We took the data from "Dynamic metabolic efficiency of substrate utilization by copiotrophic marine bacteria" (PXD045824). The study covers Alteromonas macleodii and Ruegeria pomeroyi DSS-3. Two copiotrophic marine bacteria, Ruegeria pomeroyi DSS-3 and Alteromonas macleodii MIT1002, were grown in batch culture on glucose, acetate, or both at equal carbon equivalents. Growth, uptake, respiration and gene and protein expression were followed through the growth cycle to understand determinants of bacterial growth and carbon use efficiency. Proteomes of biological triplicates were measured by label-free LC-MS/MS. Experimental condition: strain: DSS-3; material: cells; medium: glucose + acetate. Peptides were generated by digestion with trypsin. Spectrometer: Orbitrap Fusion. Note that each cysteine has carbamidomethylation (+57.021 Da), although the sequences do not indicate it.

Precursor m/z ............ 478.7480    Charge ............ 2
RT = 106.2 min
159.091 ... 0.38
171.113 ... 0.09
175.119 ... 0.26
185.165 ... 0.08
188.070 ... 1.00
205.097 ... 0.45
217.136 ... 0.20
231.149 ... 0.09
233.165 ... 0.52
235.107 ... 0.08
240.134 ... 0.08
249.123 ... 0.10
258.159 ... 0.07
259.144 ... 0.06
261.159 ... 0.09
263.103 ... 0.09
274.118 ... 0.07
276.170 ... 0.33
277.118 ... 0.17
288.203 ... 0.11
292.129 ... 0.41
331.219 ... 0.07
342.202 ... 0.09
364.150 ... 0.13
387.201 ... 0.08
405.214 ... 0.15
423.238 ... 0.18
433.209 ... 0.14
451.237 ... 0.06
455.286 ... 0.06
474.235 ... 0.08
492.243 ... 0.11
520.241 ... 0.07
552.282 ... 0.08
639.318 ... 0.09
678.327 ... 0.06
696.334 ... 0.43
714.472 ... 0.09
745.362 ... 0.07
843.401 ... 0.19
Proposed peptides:
#1 LFKFESW 99%
Monoisotopic mass: 955.4804 Da
Share of listed intensity explained: 48%
Backbone bonds with an ion: 4 of 6
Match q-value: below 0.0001
Source protein: DUF2326 domain-containing protein (SPO1235, Q5LU23)
Residues: 592-598
Measured neutral mass: 955.481 Da
Order taken from the database: K3-E5
Annotation:
159.091 imm(W)
205.097 y1
233.165 a2
261.159 b2
274.118 y2-18
292.129 y2
364.150 internal FES
387.201 internal KFE-18
405.214 internal KFE
423.238 internal FKF
492.243 internal KFES
552.282 internal FKFE
678.327 y5-18
696.334 y5
843.401 y6